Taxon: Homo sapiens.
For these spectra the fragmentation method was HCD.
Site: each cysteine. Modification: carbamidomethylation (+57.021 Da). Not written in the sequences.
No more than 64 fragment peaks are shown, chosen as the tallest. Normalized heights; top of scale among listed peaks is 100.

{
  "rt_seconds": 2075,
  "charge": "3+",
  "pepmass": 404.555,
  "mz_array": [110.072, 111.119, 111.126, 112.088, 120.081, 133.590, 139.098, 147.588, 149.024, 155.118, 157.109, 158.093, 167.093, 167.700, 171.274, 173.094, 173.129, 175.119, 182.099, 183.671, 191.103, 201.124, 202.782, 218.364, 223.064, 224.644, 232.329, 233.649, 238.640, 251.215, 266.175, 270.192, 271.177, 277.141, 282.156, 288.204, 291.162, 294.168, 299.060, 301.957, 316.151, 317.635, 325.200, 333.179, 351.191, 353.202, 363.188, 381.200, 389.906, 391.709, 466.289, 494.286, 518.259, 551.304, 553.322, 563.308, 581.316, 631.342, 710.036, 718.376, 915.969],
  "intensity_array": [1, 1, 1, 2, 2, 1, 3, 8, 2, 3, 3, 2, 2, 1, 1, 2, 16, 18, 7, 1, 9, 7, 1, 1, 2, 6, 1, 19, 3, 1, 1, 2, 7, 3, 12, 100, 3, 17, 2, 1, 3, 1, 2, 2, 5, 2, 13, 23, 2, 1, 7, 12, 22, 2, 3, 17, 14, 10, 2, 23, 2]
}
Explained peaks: y1 (175.119), y2 (288.204), y4 (518.259), y5 (631.342), y6 (718.376), b2 (294.168), b2²⁺ (147.588), b3 (381.200), b3²⁺ (191.103), b4 (494.286), b5 (581.316), b5²⁺ (291.162), y1-H2O (157.109), y1-NH3 (158.093), y2-H2O (270.192), y2-NH3 (271.177), b2-NH3 (277.141), b3-H2O (363.188), b3-H2O²⁺ (182.099), b4-H2O²⁺ (238.640), b5-H2O (563.308), b5-H2O²⁺ (282.156), a2 (266.175), a3 (353.202), a4 (466.289), a5 (553.322), int. SL-CO (173.129), int. SL (201.124), int. SLD (316.151), Imm-H (110.072), Imm-R-NH3 (112.088)
Sequence: RHSLSLDDIR, 0.99
Mods: none
Chemical formula: C50H86N18O17
Bond coverage: 7 of 9
Protein match: FERM domain-containing protein 6 (FRMD6, Q96NE9)
Residues: 540-549
Residues whose order the peaks leave open: R1-H2